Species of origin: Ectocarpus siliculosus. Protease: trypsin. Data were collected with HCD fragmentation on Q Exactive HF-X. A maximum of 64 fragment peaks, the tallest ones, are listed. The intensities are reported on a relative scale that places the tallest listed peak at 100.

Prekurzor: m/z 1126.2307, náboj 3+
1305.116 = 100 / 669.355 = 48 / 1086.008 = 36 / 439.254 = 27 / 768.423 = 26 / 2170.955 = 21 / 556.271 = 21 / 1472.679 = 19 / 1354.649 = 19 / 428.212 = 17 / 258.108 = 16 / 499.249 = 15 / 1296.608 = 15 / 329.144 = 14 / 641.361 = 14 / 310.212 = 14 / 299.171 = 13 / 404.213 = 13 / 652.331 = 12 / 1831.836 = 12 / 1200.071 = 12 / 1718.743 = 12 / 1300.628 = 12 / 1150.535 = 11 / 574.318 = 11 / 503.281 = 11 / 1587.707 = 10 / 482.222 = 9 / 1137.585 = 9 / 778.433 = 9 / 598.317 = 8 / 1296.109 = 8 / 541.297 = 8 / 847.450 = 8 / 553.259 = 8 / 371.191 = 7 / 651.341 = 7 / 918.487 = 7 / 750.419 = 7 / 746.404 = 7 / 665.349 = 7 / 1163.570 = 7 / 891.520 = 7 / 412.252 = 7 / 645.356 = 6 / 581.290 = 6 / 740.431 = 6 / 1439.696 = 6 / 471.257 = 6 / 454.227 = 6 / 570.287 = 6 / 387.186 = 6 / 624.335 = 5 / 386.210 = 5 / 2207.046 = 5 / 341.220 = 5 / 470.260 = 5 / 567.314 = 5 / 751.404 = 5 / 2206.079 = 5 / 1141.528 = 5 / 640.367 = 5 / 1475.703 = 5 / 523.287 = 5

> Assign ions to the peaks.
internal-QE	258.108
b3	299.171
internal-LVP	310.212
internal-QEA	329.144
internal-AGLV	341.220
internal-EAGL	371.191
y3-NH3	387.186
y3	404.213
b4	428.212
internal-PIVE	439.254
a5	471.257
b5-NH3	482.222
b5	499.249
y4	503.281
b6	556.271
y5	574.318
a7	641.361
y6	645.356
b7-H2O	651.341
b7-NH3	652.331
internal-PIVEPE	665.349
b7	669.355
a8	740.431
y7	746.404
b8-H2O	750.419
b8-NH3	751.404
b8	768.423
y8	847.450
y9	918.487
y20 2+	1086.008
y21-H2O 2+	1141.528
y21 2+	1150.535
y11	1163.570
y22 2+	1200.071
y24-NH3 2+	1296.608
y12	1300.628
y14	1472.679
y15	1587.707
y16	1718.743
y17	1831.836

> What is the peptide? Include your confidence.
AVQEAGLVPIVEPEILMDGDHNMATTAAVQEK
Assignment confidence: confident, 99%

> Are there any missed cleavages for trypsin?
No site was missed.